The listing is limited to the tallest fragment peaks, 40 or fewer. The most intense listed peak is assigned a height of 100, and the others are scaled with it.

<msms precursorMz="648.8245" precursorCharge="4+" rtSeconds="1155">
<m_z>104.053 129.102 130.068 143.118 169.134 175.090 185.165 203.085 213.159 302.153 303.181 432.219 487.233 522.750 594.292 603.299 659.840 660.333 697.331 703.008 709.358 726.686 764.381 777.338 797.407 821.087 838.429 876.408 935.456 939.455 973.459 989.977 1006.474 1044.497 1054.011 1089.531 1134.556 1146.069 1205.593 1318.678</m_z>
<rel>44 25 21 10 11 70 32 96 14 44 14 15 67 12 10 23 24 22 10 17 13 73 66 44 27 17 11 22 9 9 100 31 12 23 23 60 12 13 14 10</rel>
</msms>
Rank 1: MAVIAQTQERYEKAPVETDEQR
Estimated confidence: firm
PTMs: none
Molecular formula: C109H178N32O39S
Mass error: +1.5 ppm
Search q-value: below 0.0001
Source protein: Tetratricopeptide TPR_2 repeat protein (Amuc_0544, B2UP12)
Location: 764-785
Species: Akkermansia muciniphila
Precursor neutral mass: 2591.269 Da
Assigned peaks:
* 104.053 = M immonium
* 175.090 = a2
* 185.165 = int VI-CO
* 203.085 = b2
* 213.159 = int VI
* 302.153 = b3
* 303.181 = y2
* 432.219 = y3
* 487.233 = y8^2+
* 522.750 = y9^2+
* 703.008 = y17^3+
* 726.686 = y18^3+
* 764.381 = y19^3+
* 777.338 = y6
* 797.407 = y20^3+
* 821.087 = y21^3+
* 876.408 = y7
* 939.455 = y15^2+
* 973.459 = y8
* 989.977 = y16^2+
* 1044.497 = y9
* 1054.011 = y17^2+
* 1089.531 = y18^2+
* 1146.069 = y19^2+

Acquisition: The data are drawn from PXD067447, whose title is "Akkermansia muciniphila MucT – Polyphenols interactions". The sample derives from Akkermansia muciniphila ATCC BAA-835. Conditions of this sample: strain: MucT (ATCC BAA-835); material: cells; medium: basal medium; treatment: vehicle control; time: 21 h. Proteins were subjected to digestion with trypsin. Fragmentation by HCD; spectra measured on Orbitrap Exploris 480.